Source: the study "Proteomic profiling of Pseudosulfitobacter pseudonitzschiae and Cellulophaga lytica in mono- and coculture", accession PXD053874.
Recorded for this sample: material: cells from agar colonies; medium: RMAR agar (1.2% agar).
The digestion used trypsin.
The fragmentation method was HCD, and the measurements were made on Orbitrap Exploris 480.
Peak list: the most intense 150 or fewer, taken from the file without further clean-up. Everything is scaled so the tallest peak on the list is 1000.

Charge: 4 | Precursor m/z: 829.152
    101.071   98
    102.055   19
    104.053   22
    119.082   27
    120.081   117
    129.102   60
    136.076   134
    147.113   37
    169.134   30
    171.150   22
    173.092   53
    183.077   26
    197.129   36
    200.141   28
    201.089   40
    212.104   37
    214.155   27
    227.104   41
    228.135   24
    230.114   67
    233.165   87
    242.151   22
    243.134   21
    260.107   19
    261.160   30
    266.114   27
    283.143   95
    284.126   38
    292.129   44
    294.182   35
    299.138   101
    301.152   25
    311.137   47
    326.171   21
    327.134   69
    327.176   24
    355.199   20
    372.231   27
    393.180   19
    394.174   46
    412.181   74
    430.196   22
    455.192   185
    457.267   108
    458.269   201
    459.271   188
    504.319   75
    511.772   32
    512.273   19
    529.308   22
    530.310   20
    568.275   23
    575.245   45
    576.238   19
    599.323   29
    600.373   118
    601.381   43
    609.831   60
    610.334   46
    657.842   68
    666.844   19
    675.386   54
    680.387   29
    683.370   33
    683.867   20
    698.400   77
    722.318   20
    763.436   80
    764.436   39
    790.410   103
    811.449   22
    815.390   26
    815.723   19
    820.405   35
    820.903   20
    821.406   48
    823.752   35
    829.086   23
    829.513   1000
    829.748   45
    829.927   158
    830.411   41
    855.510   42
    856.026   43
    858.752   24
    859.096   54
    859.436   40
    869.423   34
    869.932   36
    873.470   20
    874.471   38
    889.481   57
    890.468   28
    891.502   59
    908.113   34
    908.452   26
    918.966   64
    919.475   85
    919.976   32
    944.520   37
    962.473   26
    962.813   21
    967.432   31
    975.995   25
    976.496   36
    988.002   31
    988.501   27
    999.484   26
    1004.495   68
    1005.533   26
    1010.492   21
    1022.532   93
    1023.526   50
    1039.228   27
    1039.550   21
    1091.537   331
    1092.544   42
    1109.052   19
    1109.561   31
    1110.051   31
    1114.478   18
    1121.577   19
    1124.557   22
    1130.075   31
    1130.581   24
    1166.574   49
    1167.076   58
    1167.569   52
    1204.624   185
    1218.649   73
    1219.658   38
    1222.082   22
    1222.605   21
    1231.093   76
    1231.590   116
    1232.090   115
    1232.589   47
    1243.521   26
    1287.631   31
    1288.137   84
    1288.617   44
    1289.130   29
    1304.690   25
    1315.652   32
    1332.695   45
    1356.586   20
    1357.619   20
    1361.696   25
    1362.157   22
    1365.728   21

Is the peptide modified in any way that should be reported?
None to report.

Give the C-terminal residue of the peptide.
Lysine (K).

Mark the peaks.
- 147.113: y1
- 600.373: y5
- 763.436: y6
- 891.502: y7
- 1022.532: y8
- 511.772: y8(2+)
- 1218.649: y10
- 609.831: y10(2+)
- 1365.728: y11
- 683.370: y11(2+)
- 988.002: y16(2+)
- 1109.052: y18(2+)
- 1166.574: y19(2+)
- 1231.093: y20(2+)
- 1287.631: y21(2+)
- 858.752: y21(3+)
- 201.089: b2
- 430.196: b4
- 1357.619: b22(2+)
- 129.102: y1-H2O
- 873.470: y7-H2O
- 874.471: y7-NH3
- 1222.082: y20-H2O(2+)
- 183.077: b2-H2O
- 284.126: b3-H2O
- 412.181: b4-H2O
- 575.245: b5-H2O
- 576.238: b5-NH3
- 722.318: b6-H2O
- 102.055: a1
- 173.092: a2
- 283.143: internal ATQ-H2O
- 301.152: internal ATQ
- 355.199: internal PEK
- 393.180: internal TQY
- 101.071: immonium Q
- 104.053: immonium M
- 120.081: immonium F
- 136.076: immonium Y
- 512.273: y8(2+)+i
- 601.381: y5+i
- 610.334: y10(2+)+i
- 683.867: y11(2+)+i
- 764.436: y6+i
- 988.501: y16(2+)+i
- 1109.561: y18(2+)+i
- 1167.076: y19(2+)+i
- 1167.569: y19(2+)+2i
- 1219.658: y10+i
- 1231.590: y20(2+)+i
- 1232.090: y20(2+)+2i
- 1232.589: y20(2+)+3i
- 1288.137: y21(2+)+i

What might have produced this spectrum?
EATQYFIEDNQETHLEFPVMQYPEKVK [firm]

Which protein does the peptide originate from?
DUF2797 domain-containing protein (Celly_1933, F0RD55, Cellulophaga lytica), residues 193 to 219.

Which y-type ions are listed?
y1, y5, y6, y7, y8, y10, y11, y16, y18, y19, y20 and y21.

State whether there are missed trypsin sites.
Yes: after K25 (1 in all).

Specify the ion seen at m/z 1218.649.
m/z 1218.649 is assigned as y10, that is, the last 10 residues (PVMQYPEKVK), charge 1+.